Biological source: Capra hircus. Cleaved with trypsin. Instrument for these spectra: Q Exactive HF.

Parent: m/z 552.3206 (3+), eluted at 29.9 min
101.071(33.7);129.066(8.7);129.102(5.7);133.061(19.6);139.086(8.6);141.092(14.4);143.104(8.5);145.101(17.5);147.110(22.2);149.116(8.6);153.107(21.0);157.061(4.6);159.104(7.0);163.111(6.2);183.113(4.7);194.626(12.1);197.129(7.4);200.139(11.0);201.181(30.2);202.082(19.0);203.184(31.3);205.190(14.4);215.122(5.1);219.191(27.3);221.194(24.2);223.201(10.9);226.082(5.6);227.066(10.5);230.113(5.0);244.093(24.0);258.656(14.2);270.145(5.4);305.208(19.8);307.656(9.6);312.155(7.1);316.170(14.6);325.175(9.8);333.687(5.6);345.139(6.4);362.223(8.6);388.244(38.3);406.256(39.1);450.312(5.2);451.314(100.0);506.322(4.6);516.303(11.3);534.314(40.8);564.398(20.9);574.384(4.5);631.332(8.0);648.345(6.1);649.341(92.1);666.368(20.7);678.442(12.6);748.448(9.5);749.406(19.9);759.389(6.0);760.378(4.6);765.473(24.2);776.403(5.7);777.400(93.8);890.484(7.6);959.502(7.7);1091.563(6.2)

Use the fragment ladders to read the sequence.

The neutral mass of the precursor (m/z 552.3206, 3+) is 1653.940 Da.

With water plus a proton (19.018) as the starting point, the y ladder from the C-terminus reads:
y1 451.314: +432.296 = K(+304.21)
y2 564.398: +113.084 = L/I
y3 678.442: +114.044 = N
y4 765.473: +87.031 = S
Between the last y ion and the whole peptide (MH+): 889.47 = a gap (residues unknown)

Starting from a proton (1.007), the b series reads from the N-terminus:
b1 406.256: +405.249 = T with the terminal +304.21
b2 534.314: +128.058 = Q
b3 649.341: +115.027 = D
b4 777.400: +128.059 = Q
b5 890.484: +113.084 = L/I
b7 1091.563: +201.079 = a gap that could be N + S
Remainder from the last b ion to MH+ minus water: 545.37 = a gap that could be K(+304.21) + L/I

The peptide assignment is [+304.2054]-TQDQISNIK[+304.2054], for which the calculated mass is 1653.951 Da. The masses do not tell L from I, so that choice is not read from the ladders.

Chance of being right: 99%
Peak assignments:
  451.314 y1
  564.398 y2
  678.442 y3
  765.473 y4
  406.256 b1
  534.314 b2
  649.341 b3
  777.400 b4
  890.484 b5
  1091.563 b7
  748.448 y4-NH3
  516.303 b2-H2O
  631.332 b3-H2O
  759.389 b4-H2O
  760.378 b4-NH3
  959.502 b6-H2O
  506.322 a2
  749.406 a4
  202.082 int. SN
  244.093 int. QD
  101.071 imm(Q)
  305.208 cleaved tag